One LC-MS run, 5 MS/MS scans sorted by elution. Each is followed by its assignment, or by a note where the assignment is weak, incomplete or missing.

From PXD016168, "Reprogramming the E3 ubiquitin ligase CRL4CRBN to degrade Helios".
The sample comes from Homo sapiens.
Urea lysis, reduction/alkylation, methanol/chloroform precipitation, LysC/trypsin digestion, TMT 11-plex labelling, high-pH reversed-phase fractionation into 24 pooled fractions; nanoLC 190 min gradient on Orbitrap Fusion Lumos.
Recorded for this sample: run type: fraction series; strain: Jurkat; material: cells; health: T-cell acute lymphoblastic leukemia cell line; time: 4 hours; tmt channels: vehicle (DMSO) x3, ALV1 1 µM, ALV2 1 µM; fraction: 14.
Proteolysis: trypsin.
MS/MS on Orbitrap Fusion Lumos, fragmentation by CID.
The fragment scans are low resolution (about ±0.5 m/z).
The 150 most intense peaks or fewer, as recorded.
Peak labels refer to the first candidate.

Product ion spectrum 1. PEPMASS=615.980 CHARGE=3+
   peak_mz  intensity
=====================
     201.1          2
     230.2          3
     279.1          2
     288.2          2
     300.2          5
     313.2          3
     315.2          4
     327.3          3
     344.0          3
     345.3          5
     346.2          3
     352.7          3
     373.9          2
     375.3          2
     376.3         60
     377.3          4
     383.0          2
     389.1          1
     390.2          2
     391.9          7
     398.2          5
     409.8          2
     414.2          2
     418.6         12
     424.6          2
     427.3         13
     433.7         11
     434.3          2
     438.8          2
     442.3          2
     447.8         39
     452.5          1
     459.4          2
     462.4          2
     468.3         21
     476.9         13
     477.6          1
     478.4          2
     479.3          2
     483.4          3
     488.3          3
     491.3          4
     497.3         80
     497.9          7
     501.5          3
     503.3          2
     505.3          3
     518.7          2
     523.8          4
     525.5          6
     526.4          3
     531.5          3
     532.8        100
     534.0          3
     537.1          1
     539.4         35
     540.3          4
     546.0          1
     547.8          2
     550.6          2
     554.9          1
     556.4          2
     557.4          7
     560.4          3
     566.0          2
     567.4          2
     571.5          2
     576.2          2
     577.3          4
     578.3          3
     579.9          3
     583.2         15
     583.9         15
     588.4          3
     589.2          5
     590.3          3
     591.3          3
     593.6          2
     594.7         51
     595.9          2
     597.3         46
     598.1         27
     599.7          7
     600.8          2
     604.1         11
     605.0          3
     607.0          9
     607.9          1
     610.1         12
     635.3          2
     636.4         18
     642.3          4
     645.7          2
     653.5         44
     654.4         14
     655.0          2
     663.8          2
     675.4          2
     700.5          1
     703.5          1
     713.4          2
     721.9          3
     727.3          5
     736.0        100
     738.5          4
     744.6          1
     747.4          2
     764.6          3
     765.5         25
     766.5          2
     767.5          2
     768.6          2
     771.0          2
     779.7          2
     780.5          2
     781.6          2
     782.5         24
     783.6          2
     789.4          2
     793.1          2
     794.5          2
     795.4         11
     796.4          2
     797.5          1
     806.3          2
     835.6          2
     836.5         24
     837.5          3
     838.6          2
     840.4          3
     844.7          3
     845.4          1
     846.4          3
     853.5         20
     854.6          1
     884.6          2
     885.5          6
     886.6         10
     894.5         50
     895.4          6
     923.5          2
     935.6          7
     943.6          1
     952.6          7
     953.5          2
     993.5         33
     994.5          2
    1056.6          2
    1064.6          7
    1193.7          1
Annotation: 376.3 y1; 377.3 y1 isotope; 390.2 b1; 427.3 y5++; 447.8 b6++; 476.9 y6++; 491.3 b2; 497.3 b7++; 532.8 b8++; 539.4 y2; 540.3 y2 isotope; 560.4 b3-H2O; 597.3 b9++; 610.1 p-H2O+++; 636.4 y3-NH3; 653.5 y3; 736.0 b11++; 765.5 y4-NH3; 766.5 y4-NH3 isotope; 782.5 y4; 783.6 y4 isotope; 795.4 b5; 796.4 b5 isotope; 836.5 y5-NH3; 837.5 y5-NH3 isotope; 853.5 y5; 854.6 y5 isotope; 894.5 b6; 895.4 b6 isotope; 952.6 y6; 953.5 y6 isotope; 993.5 b7; 994.5 b7 isotope; 1064.6 b8
Match: (+229.16)-C(+57.02)TSC(+57.02)GVVAENYK(+229.16)
Conf.: confident, 99%
Not ruled out: none close
Bonds covered: 9 of 11
Protein's organism: Homo sapiens

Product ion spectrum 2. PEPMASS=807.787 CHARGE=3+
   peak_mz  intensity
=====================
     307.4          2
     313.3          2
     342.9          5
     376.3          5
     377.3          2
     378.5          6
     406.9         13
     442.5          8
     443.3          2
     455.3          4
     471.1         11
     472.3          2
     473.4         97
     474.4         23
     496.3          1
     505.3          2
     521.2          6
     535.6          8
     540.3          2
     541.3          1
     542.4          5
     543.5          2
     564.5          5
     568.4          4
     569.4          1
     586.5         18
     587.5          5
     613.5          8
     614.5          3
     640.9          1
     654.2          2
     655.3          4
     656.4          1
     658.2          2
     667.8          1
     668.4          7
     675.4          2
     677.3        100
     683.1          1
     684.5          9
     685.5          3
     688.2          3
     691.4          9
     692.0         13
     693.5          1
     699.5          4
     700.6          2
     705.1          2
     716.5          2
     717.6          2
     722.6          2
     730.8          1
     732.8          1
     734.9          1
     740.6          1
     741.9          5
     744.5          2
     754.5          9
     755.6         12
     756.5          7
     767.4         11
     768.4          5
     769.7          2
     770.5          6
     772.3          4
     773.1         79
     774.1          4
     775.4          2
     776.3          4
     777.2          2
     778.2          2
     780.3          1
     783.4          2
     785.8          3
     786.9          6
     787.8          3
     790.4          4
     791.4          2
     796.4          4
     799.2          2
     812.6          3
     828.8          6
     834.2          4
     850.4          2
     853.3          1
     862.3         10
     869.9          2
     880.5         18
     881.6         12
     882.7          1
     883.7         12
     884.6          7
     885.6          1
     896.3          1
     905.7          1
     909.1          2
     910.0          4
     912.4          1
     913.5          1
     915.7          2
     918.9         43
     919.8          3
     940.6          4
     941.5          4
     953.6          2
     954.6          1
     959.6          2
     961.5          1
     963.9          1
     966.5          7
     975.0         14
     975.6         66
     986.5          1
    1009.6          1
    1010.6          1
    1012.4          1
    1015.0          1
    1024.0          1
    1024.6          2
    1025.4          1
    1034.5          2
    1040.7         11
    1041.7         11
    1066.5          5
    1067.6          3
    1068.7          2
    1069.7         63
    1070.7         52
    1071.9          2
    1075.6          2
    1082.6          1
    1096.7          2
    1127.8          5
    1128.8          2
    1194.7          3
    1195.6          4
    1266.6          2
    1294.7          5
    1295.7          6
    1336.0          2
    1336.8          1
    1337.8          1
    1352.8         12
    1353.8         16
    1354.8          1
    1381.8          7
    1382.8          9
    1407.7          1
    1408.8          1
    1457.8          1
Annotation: 376.3 y1; 406.9 b8++; 471.1 b10++; 473.4 y2; 474.4 y2 isotope; 542.4 b4; 543.5 b4 isotope; 586.5 y3; 587.5 y3 isotope; 613.5 b5; 614.5 b5 isotope; 677.3 y10++; 684.5 b6; 685.5 b6 isotope; 691.4 b14++; 699.5 y4; 700.6 y4 isotope; 755.6 b7; 756.5 b7 isotope; 812.6 b8; 862.3 b17++; 883.7 b9; 884.6 b9 isotope; 918.9 b18++; 975.0 b19++; 1040.7 y7; 1069.7 b11; 1070.7 b11 isotope; 1127.8 y8; 1128.8 y8 isotope; 1294.7 b13; 1352.8 y10; 1353.8 a14; 1381.8 b14
Match: (+229.16)-AAAVAAAGAGEPQSPDELLPK(+229.16)
Conf.: confident, 99%
Not ruled out: none close
Bonds covered: 14 of 20
Protein's organism: Homo sapiens

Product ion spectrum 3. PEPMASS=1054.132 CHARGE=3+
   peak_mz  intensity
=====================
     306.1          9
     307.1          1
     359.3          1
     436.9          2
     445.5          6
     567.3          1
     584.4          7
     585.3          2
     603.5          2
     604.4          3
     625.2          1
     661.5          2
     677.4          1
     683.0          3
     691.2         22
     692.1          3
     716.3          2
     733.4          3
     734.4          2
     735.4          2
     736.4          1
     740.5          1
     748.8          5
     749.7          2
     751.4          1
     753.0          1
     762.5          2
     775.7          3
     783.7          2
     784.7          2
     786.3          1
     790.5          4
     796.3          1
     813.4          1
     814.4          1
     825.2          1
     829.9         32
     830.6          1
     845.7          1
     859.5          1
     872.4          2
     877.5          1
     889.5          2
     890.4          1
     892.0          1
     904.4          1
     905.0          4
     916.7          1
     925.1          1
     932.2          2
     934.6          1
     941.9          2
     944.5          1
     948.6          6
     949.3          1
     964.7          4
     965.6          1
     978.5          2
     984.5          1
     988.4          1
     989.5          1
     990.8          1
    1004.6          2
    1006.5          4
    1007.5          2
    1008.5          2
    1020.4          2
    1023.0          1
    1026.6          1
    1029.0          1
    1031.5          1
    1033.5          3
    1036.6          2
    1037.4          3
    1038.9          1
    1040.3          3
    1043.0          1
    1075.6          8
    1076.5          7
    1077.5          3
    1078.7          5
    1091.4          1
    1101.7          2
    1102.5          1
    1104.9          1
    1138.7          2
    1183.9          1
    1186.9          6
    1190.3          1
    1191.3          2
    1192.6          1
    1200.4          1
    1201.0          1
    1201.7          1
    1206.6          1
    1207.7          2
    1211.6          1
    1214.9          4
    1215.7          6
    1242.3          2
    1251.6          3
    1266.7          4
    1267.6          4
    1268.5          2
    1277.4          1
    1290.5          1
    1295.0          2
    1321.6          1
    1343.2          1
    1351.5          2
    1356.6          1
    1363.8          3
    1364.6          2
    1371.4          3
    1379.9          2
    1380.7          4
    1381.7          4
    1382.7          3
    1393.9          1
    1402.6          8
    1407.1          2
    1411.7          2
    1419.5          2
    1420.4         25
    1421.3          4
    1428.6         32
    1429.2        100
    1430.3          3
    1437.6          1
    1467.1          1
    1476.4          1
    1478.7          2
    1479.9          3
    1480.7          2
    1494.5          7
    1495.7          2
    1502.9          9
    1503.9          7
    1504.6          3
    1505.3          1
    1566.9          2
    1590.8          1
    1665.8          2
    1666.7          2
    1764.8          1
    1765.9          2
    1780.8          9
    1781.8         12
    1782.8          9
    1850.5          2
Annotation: 306.1 y2; 445.5 y7++; 691.2 y11++ or b10++; 733.4 y6; 734.4 y6 isotope; 790.5 b5; 889.5 y7; 890.4 y7 isotope; 1004.6 y8; 1006.5 b7; 1007.5 b7 isotope; 1214.9 b18++; 1266.7 b9; 1267.6 b9 isotope; 1428.6 b22++; 1478.7 y12-NH3; 1780.8 y14 or b13
Match: (+229.16)-ETNSESEMENWVDYVNDRPTNDMR
Conf.: confident, 99%
Not ruled out: none close
Bonds covered: 7 of 23
Protein's organism: Homo sapiens

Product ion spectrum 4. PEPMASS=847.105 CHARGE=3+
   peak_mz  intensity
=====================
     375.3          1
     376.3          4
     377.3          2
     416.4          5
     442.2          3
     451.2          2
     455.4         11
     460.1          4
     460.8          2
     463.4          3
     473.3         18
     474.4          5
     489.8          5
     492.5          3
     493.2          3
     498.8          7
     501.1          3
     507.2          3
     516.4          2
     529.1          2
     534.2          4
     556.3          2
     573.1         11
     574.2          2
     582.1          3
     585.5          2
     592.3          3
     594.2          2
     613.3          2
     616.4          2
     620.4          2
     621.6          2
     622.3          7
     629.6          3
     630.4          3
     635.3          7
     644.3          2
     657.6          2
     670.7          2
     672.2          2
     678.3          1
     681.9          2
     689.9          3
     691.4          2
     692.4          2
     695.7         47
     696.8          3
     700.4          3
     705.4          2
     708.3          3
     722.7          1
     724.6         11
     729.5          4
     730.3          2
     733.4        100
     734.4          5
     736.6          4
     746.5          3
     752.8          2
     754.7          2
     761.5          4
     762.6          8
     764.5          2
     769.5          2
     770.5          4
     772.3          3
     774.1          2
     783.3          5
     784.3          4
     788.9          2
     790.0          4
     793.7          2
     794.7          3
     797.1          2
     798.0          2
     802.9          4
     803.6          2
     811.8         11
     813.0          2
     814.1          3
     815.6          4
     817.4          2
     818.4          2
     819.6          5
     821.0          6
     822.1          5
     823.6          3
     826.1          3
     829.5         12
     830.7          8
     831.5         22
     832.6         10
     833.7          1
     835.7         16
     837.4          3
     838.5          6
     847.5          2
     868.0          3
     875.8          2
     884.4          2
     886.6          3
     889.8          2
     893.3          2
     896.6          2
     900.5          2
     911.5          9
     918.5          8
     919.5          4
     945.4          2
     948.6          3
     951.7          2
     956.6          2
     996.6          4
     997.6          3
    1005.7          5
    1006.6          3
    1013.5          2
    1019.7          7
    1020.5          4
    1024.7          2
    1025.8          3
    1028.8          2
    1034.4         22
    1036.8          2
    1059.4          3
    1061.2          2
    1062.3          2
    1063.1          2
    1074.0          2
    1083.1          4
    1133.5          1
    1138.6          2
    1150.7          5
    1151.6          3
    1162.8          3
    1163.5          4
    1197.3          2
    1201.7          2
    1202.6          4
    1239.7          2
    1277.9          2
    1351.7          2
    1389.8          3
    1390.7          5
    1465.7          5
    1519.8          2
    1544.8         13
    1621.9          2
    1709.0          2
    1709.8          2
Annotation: 376.3 y1; 455.4 y2-H2O; 473.3 y2; 474.4 y2 isotope; 573.1 b9-H2O++; 695.7 b11++; 811.8 b13++; 829.5 b6-H2O; 830.7 b6-H2O isotope; 831.5 y5; 832.6 y5 isotope; 918.5 y6; 919.5 y6 isotope; 948.6 b7; 1019.7 y7; 1020.5 y7 isotope; 1034.4 b17++; 1150.7 y8; 1151.6 y8 isotope; 1162.8 b9; 1389.8 b11
Match: (+229.16)-SADAC(+57.02)LTTINIMTSPNM(+15.99)PK(+229.16)
Conf.: fairly confident, 90%
Not ruled out: none close
Bonds covered: 8 of 18
Protein's organism: Homo sapiens

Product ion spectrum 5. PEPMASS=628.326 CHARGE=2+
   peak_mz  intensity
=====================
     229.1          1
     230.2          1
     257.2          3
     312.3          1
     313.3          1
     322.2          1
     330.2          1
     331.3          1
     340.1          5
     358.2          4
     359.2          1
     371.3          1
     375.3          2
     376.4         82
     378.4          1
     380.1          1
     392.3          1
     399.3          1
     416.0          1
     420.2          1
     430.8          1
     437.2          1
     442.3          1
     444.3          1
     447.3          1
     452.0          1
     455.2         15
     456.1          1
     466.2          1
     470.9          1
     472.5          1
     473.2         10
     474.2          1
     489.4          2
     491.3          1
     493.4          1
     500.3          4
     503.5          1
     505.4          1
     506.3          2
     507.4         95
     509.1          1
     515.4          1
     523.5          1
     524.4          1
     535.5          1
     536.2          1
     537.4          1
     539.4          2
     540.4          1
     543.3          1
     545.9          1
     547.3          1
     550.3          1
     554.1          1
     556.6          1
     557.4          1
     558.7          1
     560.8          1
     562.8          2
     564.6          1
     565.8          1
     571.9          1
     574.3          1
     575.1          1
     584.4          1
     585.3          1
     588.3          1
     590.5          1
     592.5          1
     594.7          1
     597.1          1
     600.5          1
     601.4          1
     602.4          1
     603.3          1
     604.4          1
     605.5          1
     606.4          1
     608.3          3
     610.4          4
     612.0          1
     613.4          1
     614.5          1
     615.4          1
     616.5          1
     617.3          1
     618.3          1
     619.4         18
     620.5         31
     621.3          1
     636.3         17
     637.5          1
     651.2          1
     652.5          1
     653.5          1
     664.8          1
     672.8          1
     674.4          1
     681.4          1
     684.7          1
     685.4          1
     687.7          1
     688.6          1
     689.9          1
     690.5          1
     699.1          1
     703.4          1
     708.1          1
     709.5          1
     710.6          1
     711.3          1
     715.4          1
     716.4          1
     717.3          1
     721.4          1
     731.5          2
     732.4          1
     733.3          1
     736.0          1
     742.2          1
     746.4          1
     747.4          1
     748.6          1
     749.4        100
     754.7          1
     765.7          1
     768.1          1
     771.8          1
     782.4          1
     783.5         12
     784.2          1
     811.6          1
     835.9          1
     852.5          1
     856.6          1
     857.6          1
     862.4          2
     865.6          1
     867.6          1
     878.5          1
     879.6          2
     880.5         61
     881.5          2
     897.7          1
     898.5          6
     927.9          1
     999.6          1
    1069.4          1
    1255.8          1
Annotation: 358.2 b3-H2O; 359.2 b3-H2O isotope; 376.4 y1; 489.4 b4; 619.4 p-H2O++; 620.5 y3-H2O; 621.3 y3-H2O isotope; 880.5 b7 or y5
Match: (+42.01)-M(+15.99)ADLEVYK(+229.16)
Conf.: tentative, 50%
Not ruled out: (+229.16)-EM(+15.99)IFNAER at M+1 - doubtful, 5%
More than one peptide fits the precursor and some of the fragments.